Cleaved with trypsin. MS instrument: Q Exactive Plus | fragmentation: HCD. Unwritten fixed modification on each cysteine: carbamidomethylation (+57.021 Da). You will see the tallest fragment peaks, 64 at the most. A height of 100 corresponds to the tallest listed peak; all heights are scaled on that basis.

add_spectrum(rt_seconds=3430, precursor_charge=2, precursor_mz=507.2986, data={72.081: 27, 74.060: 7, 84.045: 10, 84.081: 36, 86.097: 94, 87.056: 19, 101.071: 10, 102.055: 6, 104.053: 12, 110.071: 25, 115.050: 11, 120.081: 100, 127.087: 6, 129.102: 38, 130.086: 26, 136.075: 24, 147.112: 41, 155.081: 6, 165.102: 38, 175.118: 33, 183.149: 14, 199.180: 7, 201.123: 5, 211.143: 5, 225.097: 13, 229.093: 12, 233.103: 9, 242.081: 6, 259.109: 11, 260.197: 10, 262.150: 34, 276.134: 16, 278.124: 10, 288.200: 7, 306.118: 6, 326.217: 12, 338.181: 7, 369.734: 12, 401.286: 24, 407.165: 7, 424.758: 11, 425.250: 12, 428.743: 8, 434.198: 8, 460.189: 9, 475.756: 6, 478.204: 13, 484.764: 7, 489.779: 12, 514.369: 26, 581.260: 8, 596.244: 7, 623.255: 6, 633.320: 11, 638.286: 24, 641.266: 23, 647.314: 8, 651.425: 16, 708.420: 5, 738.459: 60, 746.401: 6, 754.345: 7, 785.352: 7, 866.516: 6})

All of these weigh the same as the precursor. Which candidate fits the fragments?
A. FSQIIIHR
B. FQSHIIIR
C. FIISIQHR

B (FQSHIIIR). Matched b and y ions: 4 for A, 10 for B and 2 for C.

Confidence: very high, 99%
Peak identities: 84.045 = immonium Q-NH3, 86.097 = immonium L/I, 101.071 = immonium Q, 110.071 = immonium H, 120.081 = immonium F, 175.118 = y1+, 225.097 = int SH, 259.109 = b2-NH3+, 276.134 = b2+, 288.200 = y2+, 326.217 = y5++, 338.181 = int SHI, 369.734 = y6++, 401.286 = y3+, 424.758 = y7-H2O++, 425.250 = y7-NH3++, 514.369 = y4+, 651.425 = y5+, 738.459 = y6+, 866.516 = y7+
Probably mixed in: GGNFGFGDSR (2+, m/z 507.23): 115.050 = b2+, 229.093 = b3+, 262.150 = y2+, 434.198 = y4+, 638.286 = y6+, 785.352 = y7+